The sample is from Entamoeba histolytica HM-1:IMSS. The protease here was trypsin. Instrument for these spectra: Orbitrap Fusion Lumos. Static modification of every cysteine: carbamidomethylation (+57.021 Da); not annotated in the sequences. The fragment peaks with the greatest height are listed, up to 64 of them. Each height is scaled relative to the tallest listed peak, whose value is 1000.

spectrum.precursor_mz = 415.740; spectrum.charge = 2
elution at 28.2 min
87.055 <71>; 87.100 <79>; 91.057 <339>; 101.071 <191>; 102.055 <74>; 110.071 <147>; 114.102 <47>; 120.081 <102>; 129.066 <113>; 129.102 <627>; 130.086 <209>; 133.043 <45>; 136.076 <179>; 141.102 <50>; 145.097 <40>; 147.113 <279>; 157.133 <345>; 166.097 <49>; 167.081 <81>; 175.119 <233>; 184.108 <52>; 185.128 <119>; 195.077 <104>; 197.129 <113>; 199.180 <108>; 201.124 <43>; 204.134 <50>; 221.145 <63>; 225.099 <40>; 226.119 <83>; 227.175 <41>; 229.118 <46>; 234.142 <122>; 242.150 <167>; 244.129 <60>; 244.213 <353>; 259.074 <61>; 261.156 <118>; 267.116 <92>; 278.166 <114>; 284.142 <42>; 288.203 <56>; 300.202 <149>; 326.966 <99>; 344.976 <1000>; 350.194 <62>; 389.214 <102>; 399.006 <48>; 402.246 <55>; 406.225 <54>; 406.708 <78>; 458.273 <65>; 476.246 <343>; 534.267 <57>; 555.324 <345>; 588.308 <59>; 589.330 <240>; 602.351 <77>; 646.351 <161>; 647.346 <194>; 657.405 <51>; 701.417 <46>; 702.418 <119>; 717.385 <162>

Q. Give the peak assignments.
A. {"y1 +K": 147.11, "y4 +GGQ": 389.21, "y5 +S": 476.25, "y6 +L": 589.33, "y7 +L": 702.42, "b2 +GA": 129.07, "b3 +L": 242.15, "y1-H2O": 129.10, "y1-NH3": 130.09, "a2": 101.07}

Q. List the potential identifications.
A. GALLSGGQK
Reliability: firm

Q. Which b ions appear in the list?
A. b2 and b3.

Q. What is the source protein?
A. Multidrug resistance protein 1 (MDR1, P16875), residues 534 to 542 (shared; other genes: 2).